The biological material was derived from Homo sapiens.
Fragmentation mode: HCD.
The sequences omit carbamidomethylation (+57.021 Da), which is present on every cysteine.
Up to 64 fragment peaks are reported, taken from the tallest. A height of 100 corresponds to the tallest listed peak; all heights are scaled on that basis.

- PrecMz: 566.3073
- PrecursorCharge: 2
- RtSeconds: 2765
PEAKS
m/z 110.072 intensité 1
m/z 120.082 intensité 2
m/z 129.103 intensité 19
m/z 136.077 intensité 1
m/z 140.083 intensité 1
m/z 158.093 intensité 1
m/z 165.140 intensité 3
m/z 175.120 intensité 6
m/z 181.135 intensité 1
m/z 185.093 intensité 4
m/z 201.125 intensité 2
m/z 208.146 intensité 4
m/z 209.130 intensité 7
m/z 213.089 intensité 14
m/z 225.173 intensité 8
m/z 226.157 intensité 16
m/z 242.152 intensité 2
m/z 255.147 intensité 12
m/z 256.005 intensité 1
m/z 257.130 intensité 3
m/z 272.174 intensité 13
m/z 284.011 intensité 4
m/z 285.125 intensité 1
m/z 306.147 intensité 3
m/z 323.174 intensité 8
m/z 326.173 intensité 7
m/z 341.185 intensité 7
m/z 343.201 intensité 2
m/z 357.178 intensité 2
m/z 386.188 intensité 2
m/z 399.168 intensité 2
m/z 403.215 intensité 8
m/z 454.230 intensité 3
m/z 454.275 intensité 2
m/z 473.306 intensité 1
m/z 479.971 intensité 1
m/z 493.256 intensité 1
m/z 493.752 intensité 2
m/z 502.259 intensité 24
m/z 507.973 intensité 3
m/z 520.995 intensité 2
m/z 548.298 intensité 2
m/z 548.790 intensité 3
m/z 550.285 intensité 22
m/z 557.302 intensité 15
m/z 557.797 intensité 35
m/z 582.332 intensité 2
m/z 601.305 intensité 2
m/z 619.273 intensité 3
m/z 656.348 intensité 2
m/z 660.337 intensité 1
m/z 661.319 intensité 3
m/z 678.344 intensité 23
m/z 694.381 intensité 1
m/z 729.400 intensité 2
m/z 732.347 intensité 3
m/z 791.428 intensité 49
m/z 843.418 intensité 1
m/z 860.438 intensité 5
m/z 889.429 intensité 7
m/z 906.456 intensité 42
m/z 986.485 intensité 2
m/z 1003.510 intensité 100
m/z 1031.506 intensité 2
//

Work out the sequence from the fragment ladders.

The precursor's neutral mass is 1130.600 Da, given m/z 566.3073 and charge 2+.

The y ions, taken from the C-terminus, build up from water plus a proton (19.018):
y1 175.120: +156.102 = R
y2 272.174: +97.054 = P
y3 403.215: +131.041 = M
y4 550.285: +147.070 = F
y5 678.344: +128.059 = Q
y6 791.428: +113.084 = L/I
y7 906.456: +115.028 = D
y8 1003.510: +97.054 = P
Last y ion to whole peptide (MH+): 128.10 = K

b ions in order from the N-terminus, measured from a proton (1.007):
b2 226.157: +225.150 = possibly K + P
b3 341.185: +115.028 = D
b5 582.332: +241.147 = possibly L/I + Q
b6 729.400: +147.068 = F
b7 860.438: +131.038 = M
Gap between the last b ion and the whole peptide (MH+, less water): 253.16 = possibly P + R

The spectrum matches KPDLQFMPR, whose calculated mass is 1130.591 Da. Caveat: nothing in these steps tells L from I.

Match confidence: 99%
Labelled peaks:
- imm(F), 120.082
- y1-NH3+, 158.093
- y1+, 175.120
- int. PD-CO, 185.093
- b2-H2O+, 208.146
- b2-NH3+, 209.130
- int. PD, 213.089
- b2+, 226.157
- int. LQ, 242.152
- y2-NH3+, 255.147
- y2+, 272.174
- b3-H2O+, 323.174
- int. PDL, 326.173
- b3+, 341.185
- int. DLQ, 357.178
- y3-NH3+, 386.188
- y3+, 403.215
- int. PDLQ, 454.230
- y8-H2O++, 493.256
- y8++, 502.259
- y4+, 550.285
- p-H2O++, 557.302
- p-NH3++, 557.797
- b5+, 582.332
- int. PDLQF, 601.305
- y5-NH3+, 661.319
- y5+, 678.344
- b6+, 729.400
- int. PDLQFM, 732.347
- y6+, 791.428
- b7-NH3+, 843.418
- b7+, 860.438
- y7-NH3+, 889.429
- y7+, 906.456
- y8-NH3+, 986.485
- y8+, 1003.510